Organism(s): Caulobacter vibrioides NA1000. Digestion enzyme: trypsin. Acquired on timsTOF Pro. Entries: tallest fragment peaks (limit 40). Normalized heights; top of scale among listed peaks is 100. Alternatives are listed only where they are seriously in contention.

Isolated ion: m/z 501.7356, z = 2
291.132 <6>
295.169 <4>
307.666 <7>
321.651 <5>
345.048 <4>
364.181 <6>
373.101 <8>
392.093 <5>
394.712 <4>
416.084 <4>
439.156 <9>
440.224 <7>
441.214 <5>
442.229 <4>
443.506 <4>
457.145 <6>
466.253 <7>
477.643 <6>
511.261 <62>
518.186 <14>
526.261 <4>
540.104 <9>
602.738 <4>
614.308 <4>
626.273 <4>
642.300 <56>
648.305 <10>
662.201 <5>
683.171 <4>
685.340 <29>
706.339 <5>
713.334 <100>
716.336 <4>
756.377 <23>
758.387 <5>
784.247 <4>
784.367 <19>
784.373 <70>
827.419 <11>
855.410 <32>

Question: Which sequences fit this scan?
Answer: RAPDAMAAAE
Confidence: confident, 99%

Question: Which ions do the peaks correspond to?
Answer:
| m/z | ion |
|---|---|
| 440.224 | b4 |
| 511.261 | b5 |
| 642.300 | b6 |
| 321.651 | b6++ |
| 713.334 | b7 |
| 784.373 | b8 |
| 855.410 | b9 |
| 614.308 | a6 |
| 685.340 | a7 |
| 756.377 | a8 |
| 827.419 | a9 |

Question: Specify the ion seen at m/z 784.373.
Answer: The peak at m/z 784.373 is the ion b8, which here means the first 8 residues (RAPDAMAA), charge 1+.

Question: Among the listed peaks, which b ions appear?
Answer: b4, b5, b6, b7, b8 and b9.

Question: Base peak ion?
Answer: The ion at m/z 713.334 is b7, corresponding to the first 7 residues (RAPDAMA), charge 1+.

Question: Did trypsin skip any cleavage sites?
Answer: 1 missed: after R1.